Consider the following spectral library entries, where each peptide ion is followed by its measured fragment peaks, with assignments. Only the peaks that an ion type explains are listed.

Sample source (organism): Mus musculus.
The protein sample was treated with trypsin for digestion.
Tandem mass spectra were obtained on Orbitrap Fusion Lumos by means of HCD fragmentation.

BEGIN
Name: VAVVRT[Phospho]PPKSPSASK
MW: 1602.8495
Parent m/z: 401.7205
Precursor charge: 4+
        Mass           RA        label
--------------------------------------
     143.118          100         a(2)
     147.112           54         y(1)
     171.113           63         b(2)
     234.145           50         y(2)
     245.138           36       y(5)++
     254.175           21   b(5)-H2O++
     256.128           18 internal PSA
     305.183           28         y(3)
     392.216           28         y(4)
     449.755           49       y(9)++
     489.269           70         y(5)
     509.319           67 b(10)-H3PO4++
     536.258           21 internal VVRT[Phospho]
     558.289           23     y(6)-H2O
     576.299           59         y(6)
     618.855           34 y(12)-H3PO4++
     801.443           37         y(8)
END
Reliability: near certain